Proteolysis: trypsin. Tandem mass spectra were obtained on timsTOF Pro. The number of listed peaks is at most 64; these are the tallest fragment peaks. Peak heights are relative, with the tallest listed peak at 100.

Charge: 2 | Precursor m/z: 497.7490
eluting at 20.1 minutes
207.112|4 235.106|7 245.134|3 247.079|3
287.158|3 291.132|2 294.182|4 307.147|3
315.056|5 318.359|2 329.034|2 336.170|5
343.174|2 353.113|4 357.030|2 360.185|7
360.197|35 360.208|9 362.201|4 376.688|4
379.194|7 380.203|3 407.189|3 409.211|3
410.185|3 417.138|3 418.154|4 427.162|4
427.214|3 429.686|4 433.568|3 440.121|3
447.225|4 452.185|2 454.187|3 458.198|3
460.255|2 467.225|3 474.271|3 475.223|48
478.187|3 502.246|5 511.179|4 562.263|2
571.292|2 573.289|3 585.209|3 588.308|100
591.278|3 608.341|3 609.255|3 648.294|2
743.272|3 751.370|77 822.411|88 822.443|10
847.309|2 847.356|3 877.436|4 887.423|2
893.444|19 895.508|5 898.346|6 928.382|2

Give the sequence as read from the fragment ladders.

The precursor, m/z 497.7490 with charge state 2+, has neutral mass 993.483 Da.

y-ion series, C-terminus onward, starting at 19.018 (water plus a proton):
y? 360.197: +341.179 = a gap (residues unknown)
y? 475.223: +115.026 = D
y? 588.308: +113.085 = L/I
y? 751.370: +163.062 = Y
y? 822.411: +71.041 = A
y? 893.444: +71.033 = A
Delta (MH+ - last y): 101.05 = T

Combined: TAAYLD(341.179 Da). These steps give only the mass of each gap. Any L could be I.

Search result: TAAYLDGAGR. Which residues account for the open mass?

341.179: GAGR, 341.181 by calculation
Peptide mass: 993.488 Da (calculated).

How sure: almost certain, 99%
Annotated peaks: 207.112 internal AY-CO; 235.106 internal AY; 343.174 y4-NH3; 360.197 y4; 379.194 a4; 407.189 b4; 447.225 y9^2+; 458.198 y5-NH3; 475.223 y5; 588.308 y6; 751.370 y7; 822.411 y8; 893.444 y9